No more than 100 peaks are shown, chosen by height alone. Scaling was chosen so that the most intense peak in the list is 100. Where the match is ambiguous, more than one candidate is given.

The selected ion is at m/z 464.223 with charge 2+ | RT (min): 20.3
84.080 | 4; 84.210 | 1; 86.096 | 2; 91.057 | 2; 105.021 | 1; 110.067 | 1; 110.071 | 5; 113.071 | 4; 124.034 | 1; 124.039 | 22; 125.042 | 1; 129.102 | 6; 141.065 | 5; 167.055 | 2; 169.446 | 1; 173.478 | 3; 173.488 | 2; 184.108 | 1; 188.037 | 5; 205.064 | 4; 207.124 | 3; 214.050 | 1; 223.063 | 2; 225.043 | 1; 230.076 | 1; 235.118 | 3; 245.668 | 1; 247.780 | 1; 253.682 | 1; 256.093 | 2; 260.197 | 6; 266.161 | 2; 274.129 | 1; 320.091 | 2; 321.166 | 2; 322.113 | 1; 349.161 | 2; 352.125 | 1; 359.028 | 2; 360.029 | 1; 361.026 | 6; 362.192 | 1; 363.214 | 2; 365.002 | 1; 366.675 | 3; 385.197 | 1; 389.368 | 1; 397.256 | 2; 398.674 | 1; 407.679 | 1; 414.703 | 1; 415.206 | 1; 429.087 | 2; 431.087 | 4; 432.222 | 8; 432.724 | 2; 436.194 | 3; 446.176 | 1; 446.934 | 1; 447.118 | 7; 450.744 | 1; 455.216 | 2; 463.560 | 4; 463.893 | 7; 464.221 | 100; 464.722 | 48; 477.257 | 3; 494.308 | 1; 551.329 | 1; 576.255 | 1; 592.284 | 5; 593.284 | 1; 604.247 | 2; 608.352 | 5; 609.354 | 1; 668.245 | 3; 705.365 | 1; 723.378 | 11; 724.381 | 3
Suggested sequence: GM[+15.9949]DGGPHKL [99%]
Chemical formula: C38H62N12O13S; Calculated monoisotopic mass: 926.4280 Da; Backbone bonds with an ion: 7 of 8; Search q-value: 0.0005; Protein match: Lateral signaling target protein 2 homolog (ZFYVE28, Q9HCC9); Residues: 544-552; Observed mass: 926.431 Da
Labelled peaks: 84.080: immonium K-NH3, 86.096: immonium L/I, 110.071: immonium H, 141.065: b2-CH4SO, 205.064: b2, 230.076: DGG internal, 256.093: b3-CH4SO, 260.197: y2, 320.091: b3, 349.161: GGPH internal, 362.192: y7++, 363.214: PHK internal, 397.256: y3, 398.674: b8++, 432.222: parent-CH4SO++, 432.724: parent-CH4SO++ iso1, 455.216: parent-H2O++, 464.221: parent++, 464.722: parent++ iso1, 494.308: y4, 551.329: y5, 604.247: b7-CH4SO, 608.352: y6, 609.354: y6 iso1, 668.245: b7, 705.365: y7-H2O, 723.378: y7, 724.381: y7 iso1

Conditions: Biological source: Homo sapiens. Experimental condition: run type: fraction series; strain: SK-N-MC expressing HLA-A*02:01; material: cells; health: Ewing sarcoma; treatment: interferon gamma; dose: 100 IU/mL; time: 24 h; extract: HLA class I peptides (bb7.2 immunoprecipitation); fraction: 1. Protease digestion: not performed. MS/MS on Orbitrap Fusion, fragmentation by HCD.